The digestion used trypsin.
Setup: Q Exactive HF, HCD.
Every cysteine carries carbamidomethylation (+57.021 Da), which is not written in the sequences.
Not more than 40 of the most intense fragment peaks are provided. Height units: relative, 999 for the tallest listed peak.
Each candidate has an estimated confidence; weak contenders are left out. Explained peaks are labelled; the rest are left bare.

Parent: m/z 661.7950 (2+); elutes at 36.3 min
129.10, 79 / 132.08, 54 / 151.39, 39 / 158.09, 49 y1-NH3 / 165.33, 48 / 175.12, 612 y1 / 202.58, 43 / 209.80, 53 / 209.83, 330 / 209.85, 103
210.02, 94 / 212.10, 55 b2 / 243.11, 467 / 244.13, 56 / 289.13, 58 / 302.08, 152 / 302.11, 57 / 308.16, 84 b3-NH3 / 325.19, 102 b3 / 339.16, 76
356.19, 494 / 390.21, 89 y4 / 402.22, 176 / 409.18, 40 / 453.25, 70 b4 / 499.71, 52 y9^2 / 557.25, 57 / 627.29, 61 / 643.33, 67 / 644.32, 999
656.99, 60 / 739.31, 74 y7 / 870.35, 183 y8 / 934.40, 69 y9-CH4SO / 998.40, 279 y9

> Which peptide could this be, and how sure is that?
NPIQMM(ox)SDSGAR
Certainty: 0.90
Other possibilities: NPIQM(ox)MSDSGAR, probability 0.05
Too few site-determining ions to place the modification firmly.